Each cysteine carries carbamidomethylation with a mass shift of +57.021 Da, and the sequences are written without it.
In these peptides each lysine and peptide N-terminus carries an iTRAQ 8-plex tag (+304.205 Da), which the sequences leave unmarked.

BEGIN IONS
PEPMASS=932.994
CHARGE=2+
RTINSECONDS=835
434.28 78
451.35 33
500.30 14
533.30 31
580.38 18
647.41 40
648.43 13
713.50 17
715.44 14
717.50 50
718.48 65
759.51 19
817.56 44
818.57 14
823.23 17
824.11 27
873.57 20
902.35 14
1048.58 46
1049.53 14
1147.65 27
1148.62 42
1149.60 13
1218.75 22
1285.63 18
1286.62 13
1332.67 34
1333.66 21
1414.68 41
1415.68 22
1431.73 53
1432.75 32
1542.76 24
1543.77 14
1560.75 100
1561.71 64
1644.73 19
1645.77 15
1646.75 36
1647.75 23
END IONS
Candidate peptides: {"EVNAVDSEHEK": "99%"}
Formula: C65[13C]14H129N21[15N]2O28; Matched intensity: 64%; Bond coverage: 8 of 10; Source protein: Insulin-degrading enzyme (Ide, P35559); Stretches of unproven order: D6-E8
Assigned peaks: 451.35 -> y1, 580.38 -> y2, 717.50 -> y3, 1048.58 -> y6, 1147.65 -> y7, 1218.75 -> y8, 1332.67 -> y9, 1431.73 -> y10, 434.28 -> b1, 533.30 -> b2, 647.41 -> b3, 718.48 -> b4, 817.56 -> b5, 1148.62 -> b8, 1285.63 -> b9, 1414.68 -> b10, 648.43 -> b3 iso1, 818.57 -> b5 iso1, 1049.53 -> y6 iso1, 1149.60 -> b8 iso1, 1286.62 -> b9 iso1, 1333.66 -> y9 iso1, 1415.68 -> b10 iso1, 1432.75 -> y10 iso1

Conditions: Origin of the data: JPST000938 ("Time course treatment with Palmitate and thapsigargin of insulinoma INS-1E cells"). Sampled organism(s): Rattus rattus. Experimental condition: material: INS-1E insulinoma cells; strain: INS-1E. Enzyme: trypsin. Note that the data were acquired on LTQ Orbitrap Velos with CID fragmentation. Low-resolution MS/MS; allow 0.5 m/z on fragment masses.